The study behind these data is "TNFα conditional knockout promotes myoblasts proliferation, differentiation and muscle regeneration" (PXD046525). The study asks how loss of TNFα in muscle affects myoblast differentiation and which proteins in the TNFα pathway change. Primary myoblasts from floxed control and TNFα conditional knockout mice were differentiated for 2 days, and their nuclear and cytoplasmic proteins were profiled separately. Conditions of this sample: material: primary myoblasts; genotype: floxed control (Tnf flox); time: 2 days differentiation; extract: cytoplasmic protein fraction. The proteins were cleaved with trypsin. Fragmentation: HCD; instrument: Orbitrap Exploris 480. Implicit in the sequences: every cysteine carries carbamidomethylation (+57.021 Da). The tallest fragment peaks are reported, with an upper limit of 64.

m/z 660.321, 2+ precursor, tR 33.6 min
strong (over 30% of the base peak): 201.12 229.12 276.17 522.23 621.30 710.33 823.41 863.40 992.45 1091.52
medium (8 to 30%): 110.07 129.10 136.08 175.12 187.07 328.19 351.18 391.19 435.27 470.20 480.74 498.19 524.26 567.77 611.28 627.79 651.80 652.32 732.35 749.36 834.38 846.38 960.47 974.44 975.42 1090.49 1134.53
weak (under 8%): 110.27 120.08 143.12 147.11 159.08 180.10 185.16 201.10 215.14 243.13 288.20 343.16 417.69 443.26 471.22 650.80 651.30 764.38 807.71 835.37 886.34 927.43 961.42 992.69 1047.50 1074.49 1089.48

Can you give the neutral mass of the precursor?
Applying (m/z − 1.00728) × 2 yields 1318.627 Da.

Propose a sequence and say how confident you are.
DIVENQVMDTR
Conf.: 99%

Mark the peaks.
201.12 → a2
229.12 → b2
992.45 → y8
863.40 → y7
276.17 → y2
1091.52 → y9
621.30 → y5
522.23 → y4
749.36 → y6
175.12 → y1
328.19 → b3
975.42 → y8-17
391.19 → y3
651.80 → precursor-17^2+
974.44 → y8-18
846.38 → y7-17
1074.49 → y9-17
471.22 → internal-VENQ
343.16 → internal-VEN

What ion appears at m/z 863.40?
It is y7 at m/z 863.40: the last 7 residues (NQVMDTR), charge 1+.